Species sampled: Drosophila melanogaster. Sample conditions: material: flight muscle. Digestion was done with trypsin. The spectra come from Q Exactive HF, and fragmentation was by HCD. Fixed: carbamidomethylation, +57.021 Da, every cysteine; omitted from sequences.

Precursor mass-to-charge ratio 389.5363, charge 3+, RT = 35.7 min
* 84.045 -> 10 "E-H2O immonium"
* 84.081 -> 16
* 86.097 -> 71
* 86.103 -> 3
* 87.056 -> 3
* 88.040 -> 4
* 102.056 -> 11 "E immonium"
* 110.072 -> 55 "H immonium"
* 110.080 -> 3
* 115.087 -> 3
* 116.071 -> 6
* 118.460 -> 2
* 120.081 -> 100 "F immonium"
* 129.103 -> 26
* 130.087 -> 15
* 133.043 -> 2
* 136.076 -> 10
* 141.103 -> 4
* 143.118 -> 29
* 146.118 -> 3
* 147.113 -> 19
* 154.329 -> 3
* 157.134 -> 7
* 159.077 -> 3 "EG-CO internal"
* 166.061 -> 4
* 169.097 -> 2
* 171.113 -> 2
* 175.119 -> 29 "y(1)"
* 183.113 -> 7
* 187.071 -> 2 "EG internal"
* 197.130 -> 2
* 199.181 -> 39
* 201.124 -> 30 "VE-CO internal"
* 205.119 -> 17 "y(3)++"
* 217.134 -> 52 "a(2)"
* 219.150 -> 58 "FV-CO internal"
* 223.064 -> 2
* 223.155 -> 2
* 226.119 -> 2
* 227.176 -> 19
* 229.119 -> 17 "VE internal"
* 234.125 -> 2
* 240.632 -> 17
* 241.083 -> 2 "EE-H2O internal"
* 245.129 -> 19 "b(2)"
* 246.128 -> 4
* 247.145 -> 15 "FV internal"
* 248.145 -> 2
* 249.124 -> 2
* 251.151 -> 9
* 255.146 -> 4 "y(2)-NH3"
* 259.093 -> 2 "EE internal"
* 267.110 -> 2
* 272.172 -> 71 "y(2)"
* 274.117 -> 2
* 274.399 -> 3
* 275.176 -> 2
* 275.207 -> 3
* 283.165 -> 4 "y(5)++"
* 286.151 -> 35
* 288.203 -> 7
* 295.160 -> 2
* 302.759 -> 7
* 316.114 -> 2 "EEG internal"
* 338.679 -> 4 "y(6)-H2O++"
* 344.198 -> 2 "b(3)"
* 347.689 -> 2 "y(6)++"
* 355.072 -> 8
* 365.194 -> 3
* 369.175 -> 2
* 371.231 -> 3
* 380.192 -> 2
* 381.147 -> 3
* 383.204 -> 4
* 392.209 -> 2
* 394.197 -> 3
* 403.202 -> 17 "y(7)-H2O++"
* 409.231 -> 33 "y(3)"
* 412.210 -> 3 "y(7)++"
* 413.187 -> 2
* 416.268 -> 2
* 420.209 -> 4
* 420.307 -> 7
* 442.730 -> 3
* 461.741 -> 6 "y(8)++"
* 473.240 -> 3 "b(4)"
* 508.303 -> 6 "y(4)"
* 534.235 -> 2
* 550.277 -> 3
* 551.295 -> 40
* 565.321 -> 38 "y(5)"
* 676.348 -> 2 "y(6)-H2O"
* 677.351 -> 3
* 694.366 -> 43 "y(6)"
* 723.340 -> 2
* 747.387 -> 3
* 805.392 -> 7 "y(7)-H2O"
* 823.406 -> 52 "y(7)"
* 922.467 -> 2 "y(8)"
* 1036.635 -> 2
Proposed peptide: PFVEEGVHPR
Confidence in the match: almost certain
Elemental formula: C53H79N15O15; Precursor error: -0.8 ppm; Explained intensity: 59%; Bond coverage: 8 of 9; Protein match: T-complex protein 1 subunit eta (CCT7, Q9VHL2); Organism: Drosophila melanogaster; Order not fixed by the main ion series: P1-F2